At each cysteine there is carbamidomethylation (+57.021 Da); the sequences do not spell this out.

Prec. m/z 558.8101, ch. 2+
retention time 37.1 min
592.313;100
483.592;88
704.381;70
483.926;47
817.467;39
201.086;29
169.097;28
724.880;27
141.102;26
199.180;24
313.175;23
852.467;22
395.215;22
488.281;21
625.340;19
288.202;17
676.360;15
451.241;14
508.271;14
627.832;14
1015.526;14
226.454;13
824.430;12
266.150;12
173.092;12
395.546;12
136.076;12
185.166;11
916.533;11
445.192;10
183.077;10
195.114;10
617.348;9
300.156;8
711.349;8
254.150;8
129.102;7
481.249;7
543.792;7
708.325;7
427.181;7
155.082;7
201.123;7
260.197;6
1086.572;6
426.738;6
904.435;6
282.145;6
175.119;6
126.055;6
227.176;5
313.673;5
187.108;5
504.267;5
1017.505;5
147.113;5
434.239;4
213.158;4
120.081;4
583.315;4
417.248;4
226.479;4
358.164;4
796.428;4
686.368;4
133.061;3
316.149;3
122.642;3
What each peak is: 129.102 (y_1-H2O+), 147.113 (y_1+), 173.092 (a_2+), 183.077 (b_2-H2O+), 201.086 (b_2+), 260.197 (y_2+), 282.145 (b_3-H2O+), 300.156 (b_3+), 316.149 (internal SLD), 445.192 (internal SLDE), 504.267 (y_4+), 617.348 (y_5+), 686.368 (y_6-H2O+), 704.381 (y_6+), 817.467 (y_7+), 916.533 (y_8+)
Leading candidate: EAVISLDEIK
Estimated probability: 99%
Competing matches: none close
Modified residues: none | Chemical formula: C49H85N11O18 | Bonds covered: 7 of 9 | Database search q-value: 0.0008 | Observed mass: 1115.606 Da | Order not fixed by the main ion series: E1-A2, D7-E8
Another precursor seems to contribute: LLPPAPAYGGIHAELR [z=3] - 175.119 (y_1+), 227.176 (b_2+), 288.202 (y_2+), 417.248 (y_3+), 488.281 (y_4+), 625.340 (y_5+), 852.467 (y_8+), 1015.526 (y_9+), 1086.572 (y_10+)

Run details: Recorded for this sample: organism: Mycobacterium smegmatis; material: cell lysate immunoprecipitate; treatment: anti-FLAG pull-down; time: 12 h growth. Peptides were generated by digestion with trypsin. MS/MS on orbitrap, fragmentation by HCD.